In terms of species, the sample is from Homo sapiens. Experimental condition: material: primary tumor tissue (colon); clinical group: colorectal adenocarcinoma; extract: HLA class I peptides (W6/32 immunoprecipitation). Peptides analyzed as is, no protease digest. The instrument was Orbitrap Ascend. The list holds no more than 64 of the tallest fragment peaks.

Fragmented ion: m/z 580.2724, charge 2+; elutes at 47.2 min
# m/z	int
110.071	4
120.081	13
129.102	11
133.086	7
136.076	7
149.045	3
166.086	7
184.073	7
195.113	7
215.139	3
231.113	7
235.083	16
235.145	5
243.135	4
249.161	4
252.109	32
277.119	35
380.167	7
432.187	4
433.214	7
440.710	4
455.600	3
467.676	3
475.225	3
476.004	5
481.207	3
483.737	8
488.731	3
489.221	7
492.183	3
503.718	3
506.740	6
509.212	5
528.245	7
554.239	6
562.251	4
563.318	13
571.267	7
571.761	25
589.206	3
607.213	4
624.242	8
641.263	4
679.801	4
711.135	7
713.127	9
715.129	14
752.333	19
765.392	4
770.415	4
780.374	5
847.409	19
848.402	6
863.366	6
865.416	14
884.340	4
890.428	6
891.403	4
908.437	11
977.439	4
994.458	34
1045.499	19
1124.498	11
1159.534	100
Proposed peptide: NHQEDKIEF (very strong)
Bonds covered: 8 of 8
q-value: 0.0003
Species: Homo sapiens
Measured neutral mass: 1158.530 Da
Order taken from the database: none
Fragment assignments: {"y1": 166.086, "y6": 780.374, "y7": 908.437, "y8": 1045.499, "b2": 252.109, "b3": 380.167, "b4": 509.212, "b5": 624.242, "b6": 752.333, "b7": 865.416, "b7(2+)": 433.214, "b8": 994.458, "y2-H2O": 277.119, "y7-H2O": 890.428, "y7-NH3": 891.403, "b2-NH3": 235.083, "b4-NH3": 492.183, "b5-NH3": 607.213, "b7-H2O": 847.409, "b8-NH3": 977.439, "b8-H2O(2+)": 488.731, "b8-NH3(2+)": 489.221, "precursor-H2O(2+)": 571.267, "precursor-NH3(2+)": 571.761, "precursor": 1159.534, "int. IE-CO": 215.139, "int. IE": 243.135, "immonium H": 110.071, "immonium F": 120.081}